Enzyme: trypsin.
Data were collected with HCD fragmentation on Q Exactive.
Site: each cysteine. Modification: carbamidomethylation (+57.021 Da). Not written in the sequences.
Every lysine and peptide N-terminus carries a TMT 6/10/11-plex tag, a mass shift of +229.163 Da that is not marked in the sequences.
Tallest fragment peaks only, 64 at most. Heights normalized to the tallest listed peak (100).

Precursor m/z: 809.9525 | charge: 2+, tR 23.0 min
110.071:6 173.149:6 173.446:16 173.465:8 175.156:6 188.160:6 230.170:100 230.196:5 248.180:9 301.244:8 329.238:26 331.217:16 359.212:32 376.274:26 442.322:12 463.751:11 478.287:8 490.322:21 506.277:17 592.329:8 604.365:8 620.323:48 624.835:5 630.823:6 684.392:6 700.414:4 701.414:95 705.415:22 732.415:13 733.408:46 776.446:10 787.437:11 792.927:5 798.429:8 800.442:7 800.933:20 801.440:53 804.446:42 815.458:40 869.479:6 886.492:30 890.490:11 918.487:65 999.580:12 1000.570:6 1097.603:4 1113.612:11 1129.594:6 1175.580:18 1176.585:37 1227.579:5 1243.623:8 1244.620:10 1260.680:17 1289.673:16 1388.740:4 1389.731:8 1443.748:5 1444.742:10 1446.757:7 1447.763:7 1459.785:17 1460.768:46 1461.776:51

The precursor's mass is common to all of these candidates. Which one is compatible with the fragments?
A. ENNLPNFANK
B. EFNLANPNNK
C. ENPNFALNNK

B
The b and y ion matches total 6 for A, 17 for B and 7 for C.

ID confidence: almost certain
Assignments: y1 = 376.274 | y2 = 490.322 | y3 = 604.365 | y4 = 701.414 | y5 = 815.458 | y6 = 886.492 | y7 = 999.580 | y8 = 1113.612 | y9 = 1260.680 | b1 = 359.212 | b2 = 506.277 | b3 = 620.323 | b4 = 733.408 | b5 = 804.446 | b6 = 918.487 | b8 = 1129.594 | b9 = 1243.623 | y4-NH3 = 684.392 | y5-NH3 = 798.429 | y6-NH3 = 869.479 | a1 = 331.217 | a2 = 478.287 | a3 = 592.329 | a4 = 705.415 | a5 = 776.446 | a6 = 890.490 | parent-NH3²⁺ = 801.440 | tag ion = 230.170 | b9 isotope = 1244.620